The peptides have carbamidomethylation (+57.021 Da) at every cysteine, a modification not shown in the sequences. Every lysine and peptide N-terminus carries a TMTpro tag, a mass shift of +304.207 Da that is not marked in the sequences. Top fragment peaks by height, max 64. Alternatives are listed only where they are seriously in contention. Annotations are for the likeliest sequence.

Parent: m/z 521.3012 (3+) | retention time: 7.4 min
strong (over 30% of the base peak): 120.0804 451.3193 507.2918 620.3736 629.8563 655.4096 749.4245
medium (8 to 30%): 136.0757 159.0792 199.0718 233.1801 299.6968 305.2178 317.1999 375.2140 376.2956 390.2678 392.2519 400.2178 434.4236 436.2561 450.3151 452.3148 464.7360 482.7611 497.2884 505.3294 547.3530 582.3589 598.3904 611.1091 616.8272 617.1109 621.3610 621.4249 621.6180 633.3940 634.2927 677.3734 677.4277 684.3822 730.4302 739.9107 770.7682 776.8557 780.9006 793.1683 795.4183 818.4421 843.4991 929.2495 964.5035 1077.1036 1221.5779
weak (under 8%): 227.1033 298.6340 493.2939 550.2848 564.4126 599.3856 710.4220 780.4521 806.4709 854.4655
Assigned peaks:
y1 +K 451.3193
y2 +F 598.3904
y2^2+ 299.6968
y3 +G 655.4096
b1 +M 436.2561
b2 +A 507.2918
b3 +I 620.3736
b4 +E 749.4245
b7 +SAG 964.5035
b5-H2O 818.4421
F immonium 120.0804
Candidate: MAIESAGFK, almost certain
PTMs: only the fixed ones
Elemental formula: C58[13C]14H118N12[15N]4O19S
Theoretical neutral mass: 1560.8831 Da
Mass error: -0.8 ppm
Matched intensity: 44%
Backbone bonds with an ion: 7 of 8
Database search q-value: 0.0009
Protein's organism: Homo sapiens
Neutral mass: 1560.882 Da
Residues whose order the peaks leave open: S5-A6

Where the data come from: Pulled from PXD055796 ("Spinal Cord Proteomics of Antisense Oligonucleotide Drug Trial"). The specimen is from Homo sapiens. Sample details: run type: fraction series; material: spinal cord tissue; extract: high-pH reversed-phase peptide fraction; fraction: 05. The peptides result from digestion with trypsin. Mass spectrometer Orbitrap Astral, fragmentation HCD.